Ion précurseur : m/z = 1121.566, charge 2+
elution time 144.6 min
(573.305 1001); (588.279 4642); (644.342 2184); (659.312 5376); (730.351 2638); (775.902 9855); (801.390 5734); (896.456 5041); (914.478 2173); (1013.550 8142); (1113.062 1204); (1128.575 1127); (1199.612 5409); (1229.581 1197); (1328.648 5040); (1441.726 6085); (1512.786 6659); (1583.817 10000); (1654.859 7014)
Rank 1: TYSVHAAALEADGQALAAAQQR - 99%
Modifications: none | Backbone bonds with an ion: 11 of 21 | Protein match: Lipoprotein (PP_1325, Q88N87)
Labelled peaks: [(1583.82, "y16"), (1013.55, "y10"), (1654.86, "y17"), (1512.79, "y15"), (1441.73, "y14"), (801.39, "b8"), (1199.61, "y12"), (659.31, "b6"), (896.46, "y18(2+)"), (1328.65, "y13"), (588.28, "b5"), (730.35, "b7"), (644.34, "y6"), (914.48, "b9"), (1113.06, "precursor-NH3(2+)"), (1229.58, "b12"), (1128.58, "y11"), (573.31, "y5")]

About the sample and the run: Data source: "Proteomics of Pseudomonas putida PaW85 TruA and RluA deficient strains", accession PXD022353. In terms of species, the sample is from Pseudomonas putida KT2440. Sample conditions: strain: PaW85 (KT2440 isogenic); material: whole cells; genotype: truA deletion; medium: M9 glucose + casamino acids; time: mid-log phase. The proteins were cleaved with trypsin. Tandem mass spectra were obtained on LTQ Orbitrap XL.